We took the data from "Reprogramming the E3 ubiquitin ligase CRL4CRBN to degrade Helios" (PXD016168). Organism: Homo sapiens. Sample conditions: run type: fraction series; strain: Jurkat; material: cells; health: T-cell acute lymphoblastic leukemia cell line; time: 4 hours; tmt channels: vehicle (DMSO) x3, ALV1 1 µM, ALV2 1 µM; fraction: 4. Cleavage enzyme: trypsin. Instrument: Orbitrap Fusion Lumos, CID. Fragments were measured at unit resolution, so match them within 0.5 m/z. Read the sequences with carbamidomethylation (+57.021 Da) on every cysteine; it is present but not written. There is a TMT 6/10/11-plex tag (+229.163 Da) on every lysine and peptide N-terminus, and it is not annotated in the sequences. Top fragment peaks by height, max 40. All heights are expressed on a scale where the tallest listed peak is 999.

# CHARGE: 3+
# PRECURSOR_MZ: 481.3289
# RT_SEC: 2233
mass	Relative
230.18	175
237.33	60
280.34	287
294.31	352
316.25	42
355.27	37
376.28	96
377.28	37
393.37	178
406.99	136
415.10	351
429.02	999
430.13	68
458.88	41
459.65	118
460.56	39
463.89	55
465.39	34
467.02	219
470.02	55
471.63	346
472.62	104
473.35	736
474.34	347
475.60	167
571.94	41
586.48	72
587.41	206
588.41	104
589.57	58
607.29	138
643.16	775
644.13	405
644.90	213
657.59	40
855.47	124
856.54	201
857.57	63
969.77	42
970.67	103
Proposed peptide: KPTAIPK - firm
Modifications: only the fixed ones; Theoretical neutral mass: 1440.9637 Da; Precursor mass error: +0.8 ppm; Matched intensity: 45%; Bond coverage: 5 of 6; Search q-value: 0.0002; Protein's organism: Homo sapiens; Neutral mass: 1440.965 Da; Order not shown by the fragments: P2-T3
Fragment annotation: y2 2+ = 237.33, b1 2+ = 294.31, y1 = 376.28, b3 2+ = 393.37, b4 2+ = 429.02, y2 = 473.35, precursor-H2O 3+ = 475.60, y3 = 586.48, b1 = 587.41, b1 isotope = 588.41, y4 = 657.59, y6 = 855.47, b4 = 856.54, b4 isotope = 857.57, b5 = 969.77